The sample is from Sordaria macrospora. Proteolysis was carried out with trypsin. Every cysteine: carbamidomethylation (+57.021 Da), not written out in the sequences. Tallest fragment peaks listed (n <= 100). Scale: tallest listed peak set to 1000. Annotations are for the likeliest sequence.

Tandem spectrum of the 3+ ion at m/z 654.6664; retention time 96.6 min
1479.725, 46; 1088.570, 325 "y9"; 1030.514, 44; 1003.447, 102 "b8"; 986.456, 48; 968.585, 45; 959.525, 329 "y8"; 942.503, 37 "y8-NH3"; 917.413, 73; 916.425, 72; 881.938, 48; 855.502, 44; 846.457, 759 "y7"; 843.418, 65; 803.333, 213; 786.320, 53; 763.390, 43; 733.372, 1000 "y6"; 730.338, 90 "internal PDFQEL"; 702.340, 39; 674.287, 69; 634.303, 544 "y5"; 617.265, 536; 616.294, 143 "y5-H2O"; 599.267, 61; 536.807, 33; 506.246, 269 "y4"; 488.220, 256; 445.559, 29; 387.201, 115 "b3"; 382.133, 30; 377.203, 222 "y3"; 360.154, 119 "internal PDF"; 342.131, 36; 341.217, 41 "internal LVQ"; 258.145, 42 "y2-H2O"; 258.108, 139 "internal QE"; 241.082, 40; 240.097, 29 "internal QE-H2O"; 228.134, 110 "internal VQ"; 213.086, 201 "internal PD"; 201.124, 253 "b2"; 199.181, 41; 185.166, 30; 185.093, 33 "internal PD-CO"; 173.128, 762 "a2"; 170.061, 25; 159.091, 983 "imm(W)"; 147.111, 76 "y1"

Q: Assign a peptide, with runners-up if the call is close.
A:
1. SIWPDFQELLVQETEK (0.99)